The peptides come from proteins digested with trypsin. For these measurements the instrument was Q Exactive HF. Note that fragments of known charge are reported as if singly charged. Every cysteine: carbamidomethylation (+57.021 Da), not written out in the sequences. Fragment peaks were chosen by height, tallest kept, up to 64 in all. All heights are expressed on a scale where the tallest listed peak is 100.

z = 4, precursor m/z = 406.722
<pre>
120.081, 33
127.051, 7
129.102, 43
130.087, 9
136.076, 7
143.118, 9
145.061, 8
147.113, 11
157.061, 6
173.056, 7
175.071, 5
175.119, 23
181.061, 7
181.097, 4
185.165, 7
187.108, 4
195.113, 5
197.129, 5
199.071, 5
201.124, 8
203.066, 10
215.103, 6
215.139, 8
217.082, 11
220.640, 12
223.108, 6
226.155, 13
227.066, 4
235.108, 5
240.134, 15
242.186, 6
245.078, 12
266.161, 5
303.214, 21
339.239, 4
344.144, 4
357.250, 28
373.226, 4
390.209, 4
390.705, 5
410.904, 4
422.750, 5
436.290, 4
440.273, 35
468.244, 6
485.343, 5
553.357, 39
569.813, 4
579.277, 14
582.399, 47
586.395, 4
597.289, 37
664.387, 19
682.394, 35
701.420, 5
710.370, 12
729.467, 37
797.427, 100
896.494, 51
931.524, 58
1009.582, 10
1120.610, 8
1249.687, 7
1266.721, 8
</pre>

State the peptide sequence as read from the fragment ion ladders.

For precursor m/z 406.722 and charge 4+: neutral mass 1622.859 Da.

Reading from the C-terminal end, the y series starts at water plus a proton (19.018):
y1 175.119: +156.101 = R
y2 303.214: +128.095 = K
y3 440.273: +137.059 = H
y4 553.357: +113.084 = L/I
y5 682.394: +129.037 = E
y6 797.427: +115.033 = D
y7 896.494: +99.067 = V
y8 1009.582: +113.088 = L/I
y10 1266.721: +257.139 = a gap that may be E + K, or R + T (this step gives no order)
MH+ exceeds the last y ion by 357.15, corresponding to a gap of unknown composition

The steps fix {357.15}{257.139}LVDELHKR, where a mass stands for residues that they leave open. L stands for leucine or isoleucine, which have the same mass.

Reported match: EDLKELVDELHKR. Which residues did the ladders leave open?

357.15: EDL, 357.154 by calculation
257.139: KE, 257.138 by calculation
Peptide mass: 1622.863 Da (calculated).

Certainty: high
Interpreted peaks: y1 +R = 175.119, y2 +K = 303.214, y3 +H = 440.273, y3 2+ = 220.640, y4 +L = 553.357, y5 +E = 682.394, y6 +D = 797.427, y7 +V = 896.494, y8 +L = 1009.582, y9 2+ +E = 569.813, y10 +K = 1266.721, b2 +ED = 245.078, y5-H2O = 664.387, y6-H2O 2+ = 390.209, y6-NH3 2+ = 390.705, y9-H2O = 1120.610, y10-NH3 = 1249.687, b2-H2O = 227.066, b4-H2O = 468.244, b5-H2O = 597.289, b6-H2O = 710.370, a2 = 217.082, int VD-CO = 187.108, int VD = 215.103, int LK = 242.186, int HK = 266.161, int VDE = 344.144